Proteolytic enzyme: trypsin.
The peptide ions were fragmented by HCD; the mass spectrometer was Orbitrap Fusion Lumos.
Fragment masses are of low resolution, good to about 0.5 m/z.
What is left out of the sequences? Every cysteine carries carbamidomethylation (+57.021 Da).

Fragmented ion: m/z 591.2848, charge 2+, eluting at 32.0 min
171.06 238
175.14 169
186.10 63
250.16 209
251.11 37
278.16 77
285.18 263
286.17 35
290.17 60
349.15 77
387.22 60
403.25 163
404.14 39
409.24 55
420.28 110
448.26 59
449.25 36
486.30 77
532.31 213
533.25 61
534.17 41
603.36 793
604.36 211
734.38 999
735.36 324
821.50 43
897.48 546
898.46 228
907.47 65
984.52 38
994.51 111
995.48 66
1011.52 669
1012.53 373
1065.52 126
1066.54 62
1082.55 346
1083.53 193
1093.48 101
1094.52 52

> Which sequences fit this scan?
* VANYMAELDR - near certain, 99%

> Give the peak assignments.
171.06 b2+, 175.14 y1+, 285.18 b3+, 290.17 y2+, 403.25 y3+, 404.14 y3+ isotope, 420.28 a4+, 448.26 b4+, 532.31 y4+, 533.25 y4+ isotope, 603.36 y5+, 604.36 y5+ isotope, 734.38 y6+, 735.36 y6+ isotope, 897.48 y7+, 898.46 y7+ isotope, 994.51 y8-NH3+, 995.48 y8-NH3+ isotope, 1011.52 y8+, 1012.53 y8+ isotope, 1065.52 y9-NH3+, 1066.54 y9-NH3+ isotope, 1082.55 y9+, 1083.53 y9+ isotope

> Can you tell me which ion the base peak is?
It is y6+ at m/z 734.38: the last 6 residues (MAELDR), charge 1+.

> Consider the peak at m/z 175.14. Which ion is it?
The ion y1+ gives the peak at m/z 175.14; it corresponds to the last residue (R), charge 1+.

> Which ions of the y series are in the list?
y1, y2, y3, y4, y5, y6, y7, y8 and y9.

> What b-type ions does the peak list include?
b2, b3 and b4.